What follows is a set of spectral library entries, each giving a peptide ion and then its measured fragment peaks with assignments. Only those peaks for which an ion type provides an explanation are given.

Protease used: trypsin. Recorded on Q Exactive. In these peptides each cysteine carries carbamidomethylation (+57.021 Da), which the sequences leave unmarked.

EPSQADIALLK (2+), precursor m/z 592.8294
129.102, 0.33 <y1-H2O>; 130.086, 0.31 <y1-NH3>; 147.113, 0.63 <y1>;
185.129, 0.17 <internal IA>; 198.087, 0.11 <internal SQ-H2O>; 199.108, 0.22 <a2>;
209.092, 1.00 <b2-H2O>; 216.098, 0.59 <internal SQ>; 260.197, 0.62 <y2>;
295.140, 0.16 <internal PSQ-H2O>; 296.124, 0.10 <b3-H2O>; 298.212, 0.16 <internal IAL>;
300.156, 0.47 <internal ADI>; 313.151, 0.36 <internal PSQ>; 371.192, 0.30 <internal ADIA>;
373.281, 0.23 <y3>; 402.162, 0.16 <internal SQAD>; 413.240, 0.23 <internal DIAL>;
424.182, 0.24 <b4-H2O>; 427.261, 0.14 <y8-H2O²⁺>; 444.318, 0.48 <y4>;
495.219, 0.18 <b5-H2O>; 557.401, 0.31 <y5>; 610.246, 0.24 <b6-H2O>;
672.429, 0.56 <y6>; 743.466, 0.86 <y7>; 854.498, 0.35 <y8-NH3>;
871.527, 0.11 <y8>; 941.533, 0.15 <y9-NH3>; 958.558, 0.42 <y9>
Certainty: secure